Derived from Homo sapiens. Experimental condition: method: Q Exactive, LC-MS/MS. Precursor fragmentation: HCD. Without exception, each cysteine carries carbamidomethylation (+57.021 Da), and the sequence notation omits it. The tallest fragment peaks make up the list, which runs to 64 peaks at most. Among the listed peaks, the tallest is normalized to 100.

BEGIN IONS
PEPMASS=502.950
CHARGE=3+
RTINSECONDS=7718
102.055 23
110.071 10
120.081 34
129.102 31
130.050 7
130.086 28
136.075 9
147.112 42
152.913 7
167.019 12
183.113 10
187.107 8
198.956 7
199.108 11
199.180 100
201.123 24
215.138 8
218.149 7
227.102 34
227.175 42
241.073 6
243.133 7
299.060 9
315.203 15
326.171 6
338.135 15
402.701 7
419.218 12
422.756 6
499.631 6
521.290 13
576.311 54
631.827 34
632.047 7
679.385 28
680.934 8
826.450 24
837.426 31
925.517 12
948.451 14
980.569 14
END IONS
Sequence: LLEPEVFHLNPAK - 99%
PTMs: none | Chemical formula: C71H111N17O19 | Calculated mass: 1505.8242 Da | Bonds covered: 8 of 12 | Order not fixed by the main ion series: P4-E5, H8-N10
What each peak is: 102.055 Imm-E; 110.071 Imm-H; 120.081 Imm-F; 129.102 y1-H2O+; 130.086 y1-NH3+; 147.112 y1+; 199.108 internal EP-CO; 199.180 a2+; 201.123 y2-NH3+; 215.138 internal LE-CO; 218.149 y2+; 227.102 internal EP; 227.175 b2+; 243.133 internal LE; 315.203 y3+; 326.171 internal PEV; 576.311 y10++; 631.827 y11-H2O++; 679.385 y6+; 826.450 y7+; 925.517 y8+